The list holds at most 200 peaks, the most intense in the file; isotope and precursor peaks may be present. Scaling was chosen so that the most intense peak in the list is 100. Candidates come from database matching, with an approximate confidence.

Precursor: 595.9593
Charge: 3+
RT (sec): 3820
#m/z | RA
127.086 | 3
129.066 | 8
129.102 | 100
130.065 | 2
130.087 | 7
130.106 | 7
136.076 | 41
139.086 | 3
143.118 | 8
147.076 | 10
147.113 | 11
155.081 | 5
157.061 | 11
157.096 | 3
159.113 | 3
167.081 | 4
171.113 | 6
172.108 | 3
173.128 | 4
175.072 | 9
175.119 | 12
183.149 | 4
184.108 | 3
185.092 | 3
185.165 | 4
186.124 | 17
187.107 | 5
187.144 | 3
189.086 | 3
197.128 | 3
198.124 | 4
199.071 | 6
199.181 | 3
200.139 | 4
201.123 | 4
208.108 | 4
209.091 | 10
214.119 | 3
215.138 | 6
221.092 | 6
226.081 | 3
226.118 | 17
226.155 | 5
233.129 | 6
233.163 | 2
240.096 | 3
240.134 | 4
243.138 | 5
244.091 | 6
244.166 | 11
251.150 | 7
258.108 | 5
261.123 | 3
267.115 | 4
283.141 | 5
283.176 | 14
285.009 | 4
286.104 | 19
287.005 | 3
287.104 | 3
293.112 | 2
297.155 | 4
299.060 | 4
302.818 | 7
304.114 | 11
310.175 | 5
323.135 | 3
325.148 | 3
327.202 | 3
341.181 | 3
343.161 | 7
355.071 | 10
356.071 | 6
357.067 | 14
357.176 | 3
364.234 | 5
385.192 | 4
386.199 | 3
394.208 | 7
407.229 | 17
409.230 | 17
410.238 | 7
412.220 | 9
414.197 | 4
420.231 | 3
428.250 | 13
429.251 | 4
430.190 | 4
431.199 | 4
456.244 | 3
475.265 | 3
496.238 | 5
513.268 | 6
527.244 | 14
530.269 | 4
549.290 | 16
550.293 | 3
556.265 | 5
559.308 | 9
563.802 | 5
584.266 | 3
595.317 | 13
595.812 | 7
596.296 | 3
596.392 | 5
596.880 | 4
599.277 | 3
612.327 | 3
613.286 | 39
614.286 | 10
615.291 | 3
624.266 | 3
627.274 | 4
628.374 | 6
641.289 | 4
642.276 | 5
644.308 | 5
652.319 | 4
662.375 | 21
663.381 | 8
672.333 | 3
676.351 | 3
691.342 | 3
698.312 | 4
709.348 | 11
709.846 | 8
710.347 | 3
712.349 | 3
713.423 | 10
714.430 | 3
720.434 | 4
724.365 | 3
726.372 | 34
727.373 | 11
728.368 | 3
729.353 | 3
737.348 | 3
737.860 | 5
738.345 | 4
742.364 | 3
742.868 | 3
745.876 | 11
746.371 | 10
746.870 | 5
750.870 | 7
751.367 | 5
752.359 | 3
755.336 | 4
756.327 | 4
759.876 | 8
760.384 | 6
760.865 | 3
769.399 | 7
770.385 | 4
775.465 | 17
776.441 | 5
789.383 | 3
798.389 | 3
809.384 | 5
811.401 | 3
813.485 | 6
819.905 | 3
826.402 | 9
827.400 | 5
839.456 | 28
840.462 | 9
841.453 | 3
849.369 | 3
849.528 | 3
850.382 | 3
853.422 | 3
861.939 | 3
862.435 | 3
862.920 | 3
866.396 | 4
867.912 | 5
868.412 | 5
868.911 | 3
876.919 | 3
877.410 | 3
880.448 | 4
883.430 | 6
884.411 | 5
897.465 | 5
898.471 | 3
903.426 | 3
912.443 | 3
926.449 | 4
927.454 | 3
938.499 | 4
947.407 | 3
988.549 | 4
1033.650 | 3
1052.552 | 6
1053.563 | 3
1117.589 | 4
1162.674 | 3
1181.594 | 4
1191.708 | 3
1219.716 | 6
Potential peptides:
  SSEMGIENVILGM(ox)PHR - very strong
PTMs: oxidation on M13
Chemical formula: C74H124N22O25S2
Calculated mass: 1784.8549 Da
Matched intensity: 25%
Bond coverage: 8 of 15
Protein: 2-oxoglutarate dehydrogenase-like, mitochondrial (Ogdhl, E9Q7L0)
Taxon: Mus musculus
Interpreted peaks:
- y5, 613.29
- y6, 726.37
- y7, 839.46
- y6-CH4SO, 662.38
- b3-H2O, 286.10
- y3, 409.23
- y5-CH4SO, 549.29
- y1, 175.12
- y6-NH3, 709.35
- y6 M+1, 727.37
- b2-H2O, 157.06
- b3, 304.11
- a2, 147.08
- y5 M+1, 614.29
- y7 M+1, 840.46
- b2, 175.07
- y6-CH4SO M+1, 663.38
- y3 M+1, 410.24
- int. ENV, 343.16
- y4, 556.27
- int. GIEN, 414.20
- int. EMGI, 431.20
- y5 M+2, 615.29
- y5-CH4SO M+1, 550.29
- y7++, 420.23
- y6-NH3 M+1, 710.35
- int. IENV, 456.24
- b3-H2O M+1, 287.10
- b9, 947.41
- int. NVI, 327.20
- int. IEN, 357.18
- int. ENV-H2O, 325.15

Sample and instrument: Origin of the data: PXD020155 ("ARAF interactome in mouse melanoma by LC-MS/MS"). The biological source of the sample is Mus musculus. Experimental condition: strain: NRAS-mutated mouse melanoma cells; material: cultured melanoma cells; medium: HAM F-12 with 10% fetal bovine serum; extract: anti-ARAF immunoprecipitation, on-bead tryptic digest. Proteolysis was carried out with trypsin. Fragment spectra were generated by HCD and measured on Q Exactive HF-X.